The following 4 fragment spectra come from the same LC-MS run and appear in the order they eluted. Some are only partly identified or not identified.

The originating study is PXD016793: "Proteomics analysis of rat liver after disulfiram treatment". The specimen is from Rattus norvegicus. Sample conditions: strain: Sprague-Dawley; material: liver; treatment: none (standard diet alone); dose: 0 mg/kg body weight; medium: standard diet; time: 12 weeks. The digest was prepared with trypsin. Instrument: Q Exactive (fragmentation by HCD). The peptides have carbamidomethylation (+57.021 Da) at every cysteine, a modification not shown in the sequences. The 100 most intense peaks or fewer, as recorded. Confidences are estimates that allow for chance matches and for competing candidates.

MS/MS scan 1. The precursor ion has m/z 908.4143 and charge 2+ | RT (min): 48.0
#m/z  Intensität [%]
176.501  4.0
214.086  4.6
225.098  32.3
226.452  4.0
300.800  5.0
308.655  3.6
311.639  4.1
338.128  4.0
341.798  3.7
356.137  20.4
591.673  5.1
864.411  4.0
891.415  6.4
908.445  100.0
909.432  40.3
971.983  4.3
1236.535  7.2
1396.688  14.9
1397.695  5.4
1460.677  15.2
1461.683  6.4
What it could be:
#1 SHMPYTNAM[Oxidation]VHEVQR (weak)
Fragment annotation: 225.098 b2, 338.128 b3-H2O, 356.137 b3, 1396.688 y12-CH4SO, 1397.695 y12-CH4SO M+1, 1460.677 y12, 1461.683 y12 M+1

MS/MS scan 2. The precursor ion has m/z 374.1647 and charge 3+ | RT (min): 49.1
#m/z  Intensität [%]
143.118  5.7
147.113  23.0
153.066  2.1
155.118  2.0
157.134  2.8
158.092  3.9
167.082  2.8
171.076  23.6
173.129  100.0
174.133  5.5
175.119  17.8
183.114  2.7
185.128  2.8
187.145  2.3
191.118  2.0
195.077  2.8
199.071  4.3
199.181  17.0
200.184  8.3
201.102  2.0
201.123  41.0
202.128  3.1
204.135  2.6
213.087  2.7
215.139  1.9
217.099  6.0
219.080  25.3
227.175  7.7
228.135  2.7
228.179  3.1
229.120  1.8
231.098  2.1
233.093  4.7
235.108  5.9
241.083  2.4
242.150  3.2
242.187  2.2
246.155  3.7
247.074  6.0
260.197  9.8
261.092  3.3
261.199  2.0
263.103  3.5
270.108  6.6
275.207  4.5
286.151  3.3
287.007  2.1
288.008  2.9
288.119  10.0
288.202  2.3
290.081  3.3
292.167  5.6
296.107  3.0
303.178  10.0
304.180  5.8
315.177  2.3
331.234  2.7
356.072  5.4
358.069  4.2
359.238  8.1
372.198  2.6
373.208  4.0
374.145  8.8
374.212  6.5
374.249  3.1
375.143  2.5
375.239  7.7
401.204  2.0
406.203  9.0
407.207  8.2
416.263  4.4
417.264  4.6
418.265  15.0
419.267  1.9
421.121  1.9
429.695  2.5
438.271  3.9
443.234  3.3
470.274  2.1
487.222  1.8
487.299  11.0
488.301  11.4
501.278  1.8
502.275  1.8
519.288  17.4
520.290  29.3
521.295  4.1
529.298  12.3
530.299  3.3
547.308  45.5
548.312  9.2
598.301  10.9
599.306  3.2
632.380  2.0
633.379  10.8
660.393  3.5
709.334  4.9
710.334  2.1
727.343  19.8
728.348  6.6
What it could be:
#1 FDMECYKK (strong)
Calculated monoisotopic mass: 1119.4729 Da
Fragment annotation: 147.113 y1, 235.108 a2, 263.103 b2, 275.207 y2, 429.695 y6^2, 438.271 y3, 598.301 y4, 599.306 y4 M+1, 709.334 y5-H2O, 710.334 y5-H2O M+1, 727.343 y5, 728.348 y5 M+1

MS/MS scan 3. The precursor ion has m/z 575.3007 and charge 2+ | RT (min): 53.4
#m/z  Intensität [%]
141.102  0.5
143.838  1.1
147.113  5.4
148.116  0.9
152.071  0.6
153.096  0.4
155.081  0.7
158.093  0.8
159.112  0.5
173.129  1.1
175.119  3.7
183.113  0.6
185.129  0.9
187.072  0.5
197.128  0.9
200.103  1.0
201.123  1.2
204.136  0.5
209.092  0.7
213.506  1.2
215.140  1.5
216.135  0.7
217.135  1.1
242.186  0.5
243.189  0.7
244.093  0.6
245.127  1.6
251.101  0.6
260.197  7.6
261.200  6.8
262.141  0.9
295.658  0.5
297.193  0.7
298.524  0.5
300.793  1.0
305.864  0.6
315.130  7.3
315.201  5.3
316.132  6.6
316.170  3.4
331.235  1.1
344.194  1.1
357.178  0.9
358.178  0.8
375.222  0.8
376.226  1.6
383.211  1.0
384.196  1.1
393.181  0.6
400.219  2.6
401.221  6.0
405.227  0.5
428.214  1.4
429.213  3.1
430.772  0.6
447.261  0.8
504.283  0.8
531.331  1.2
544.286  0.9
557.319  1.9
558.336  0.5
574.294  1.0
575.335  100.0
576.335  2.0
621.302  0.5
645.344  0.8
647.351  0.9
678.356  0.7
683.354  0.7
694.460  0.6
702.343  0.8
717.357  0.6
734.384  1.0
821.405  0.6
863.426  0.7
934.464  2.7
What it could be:
#1 SKAEITDMVR (strong)
Calculated monoisotopic mass: 1148.5860 Da
Fragment annotation: 158.093 y1-NH3, 175.119 y1, 216.135 b2, 405.227 y3, 621.302 y5, 717.357 y6-NH3, 734.384 y6, 863.426 y7, 934.464 y8

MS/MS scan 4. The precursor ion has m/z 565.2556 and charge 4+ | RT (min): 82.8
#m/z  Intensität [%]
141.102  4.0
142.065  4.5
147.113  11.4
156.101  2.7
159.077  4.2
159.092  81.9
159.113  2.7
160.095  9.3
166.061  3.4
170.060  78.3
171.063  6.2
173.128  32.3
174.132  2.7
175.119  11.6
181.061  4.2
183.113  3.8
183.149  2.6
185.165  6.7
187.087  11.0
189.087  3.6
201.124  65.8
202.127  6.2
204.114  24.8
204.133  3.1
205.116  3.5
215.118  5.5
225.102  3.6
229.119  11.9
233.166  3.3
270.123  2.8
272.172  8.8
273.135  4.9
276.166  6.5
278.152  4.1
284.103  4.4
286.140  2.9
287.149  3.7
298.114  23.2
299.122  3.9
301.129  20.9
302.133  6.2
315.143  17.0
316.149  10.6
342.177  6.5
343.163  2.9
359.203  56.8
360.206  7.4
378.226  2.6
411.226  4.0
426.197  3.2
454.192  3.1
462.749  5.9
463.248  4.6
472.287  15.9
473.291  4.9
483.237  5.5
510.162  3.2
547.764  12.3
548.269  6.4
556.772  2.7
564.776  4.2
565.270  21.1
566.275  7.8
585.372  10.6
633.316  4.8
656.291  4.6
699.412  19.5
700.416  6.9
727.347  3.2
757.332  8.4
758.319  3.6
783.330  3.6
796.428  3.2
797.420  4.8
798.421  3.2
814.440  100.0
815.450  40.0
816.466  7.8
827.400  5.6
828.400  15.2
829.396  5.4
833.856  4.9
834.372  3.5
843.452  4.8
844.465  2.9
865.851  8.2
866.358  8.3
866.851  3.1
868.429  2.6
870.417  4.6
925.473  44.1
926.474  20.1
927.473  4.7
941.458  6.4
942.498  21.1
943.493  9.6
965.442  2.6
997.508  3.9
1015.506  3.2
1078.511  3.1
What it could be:
#1 DLSLVTDCM[Oxidation]EHALTSCHPR (strong)
Calculated monoisotopic mass: 2256.9926 Da
Fragment annotation: 175.119 y1, 201.124 a2, 202.127 a2 M+1, 229.119 b2, 272.172 y2, 411.226 b4-H2O, 656.291 y5, 757.332 y6, 833.856 y14-CH4SO^2, 865.851 y14^2, 866.358 y14^2 M+1, 870.417 y7, 941.458 y8, 1078.511 y9